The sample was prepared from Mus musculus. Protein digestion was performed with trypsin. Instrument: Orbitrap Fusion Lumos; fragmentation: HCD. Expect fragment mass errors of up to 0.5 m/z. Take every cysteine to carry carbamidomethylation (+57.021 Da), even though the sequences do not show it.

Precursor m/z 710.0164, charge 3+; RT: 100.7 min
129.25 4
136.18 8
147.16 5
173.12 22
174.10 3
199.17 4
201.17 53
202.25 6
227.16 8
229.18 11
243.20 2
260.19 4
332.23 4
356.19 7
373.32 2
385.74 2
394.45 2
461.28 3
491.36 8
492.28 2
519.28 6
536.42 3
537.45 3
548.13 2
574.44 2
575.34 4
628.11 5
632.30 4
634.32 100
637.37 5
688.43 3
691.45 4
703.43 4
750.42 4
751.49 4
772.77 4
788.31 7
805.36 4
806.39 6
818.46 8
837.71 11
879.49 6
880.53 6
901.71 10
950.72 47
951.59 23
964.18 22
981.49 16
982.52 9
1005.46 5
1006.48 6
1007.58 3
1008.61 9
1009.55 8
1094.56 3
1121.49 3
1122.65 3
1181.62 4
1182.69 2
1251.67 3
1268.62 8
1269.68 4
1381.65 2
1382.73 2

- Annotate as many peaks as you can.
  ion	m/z
y1	147.16
y3	332.23
y4	461.28
y6	703.43
y7	818.46
y8	981.49
y8++	491.36
y9	1094.56
y9++	548.13
y10	1181.62
y11	1268.62
y12	1381.65
y12++	691.45
y14++	837.71
y15++	901.71
y16++	950.72
y16+++	634.32
b2	229.18
y11-NH3	1251.67
a2	201.17
imm(Y)	136.18
y8 M+1	982.52
y10 M+1	1182.69
y11 M+1	1269.68
y12 M+1	1382.73

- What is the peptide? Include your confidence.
  1. DLPEEYLSSIYDEIEGKK	0.99

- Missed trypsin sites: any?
  The sequence shows 1: after K17.

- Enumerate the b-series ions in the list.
  b2.